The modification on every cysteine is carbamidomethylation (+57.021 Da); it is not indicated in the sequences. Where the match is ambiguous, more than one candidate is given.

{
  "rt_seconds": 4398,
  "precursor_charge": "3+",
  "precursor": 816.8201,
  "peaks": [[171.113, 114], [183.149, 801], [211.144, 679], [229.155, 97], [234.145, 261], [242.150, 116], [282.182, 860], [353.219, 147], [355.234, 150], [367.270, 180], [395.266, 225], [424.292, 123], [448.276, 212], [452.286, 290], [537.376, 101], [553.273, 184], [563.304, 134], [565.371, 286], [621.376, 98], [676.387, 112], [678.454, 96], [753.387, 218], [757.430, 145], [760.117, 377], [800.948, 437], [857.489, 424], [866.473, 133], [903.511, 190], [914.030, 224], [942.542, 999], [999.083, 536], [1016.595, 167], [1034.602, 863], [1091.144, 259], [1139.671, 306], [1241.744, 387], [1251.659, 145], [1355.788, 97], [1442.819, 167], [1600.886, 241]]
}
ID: AVPLALGLISASNPKLNIIDTLSK [confident]
Mods: none | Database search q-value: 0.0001 | Protein: 26S proteasome non-ATPase regulatory subunit 2 (Rpn1, Q9VW54) | Protein positions: 700-723 | Protein's organism: Drosophila melanogaster | Neutral mass: 2447.438 Da | Residues the ladder does not order: A1-V2, P14-K15, N17-I18, T21-L22, S23-K24
Annotation: 234.145 = y2, 448.276 = y4, 563.304 = y5, 676.387 = y6, 903.511 = y8, 1016.595 = y9, 1241.744 = y11, 621.376 = y11++, 1355.788 = y12, 1442.819 = y13, 757.430 = y14++, 1600.886 = y15, 800.948 = y15++, 857.489 = y16++, 914.030 = y17++, 942.542 = y18++, 999.083 = y19++, 1034.602 = y20++, 1091.144 = y21++, 1139.671 = y22++, 760.117 = y22+++, 171.113 = b2, 452.286 = b5, 565.371 = b6, 424.292 = a5, 537.376 = a6, 183.149 = PL-CO internal, 211.144 = PL internal, 242.150 = ALG internal, 282.182 = PLA internal, 355.234 = LALG internal, 395.266 = PLAL internal

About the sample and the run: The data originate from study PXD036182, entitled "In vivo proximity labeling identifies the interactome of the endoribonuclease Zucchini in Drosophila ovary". The sample was prepared from Drosophila melanogaster. Sample conditions: material: ovary; genotype: transgenic Zucchini-TurboID; treatment: bait: Zucchini-TurboID; extract: streptavidin-enriched biotinylated peptides. Proteins were cut into peptides with trypsin. Instrument used: Orbitrap Eclipse. Fragmentation used: HCD.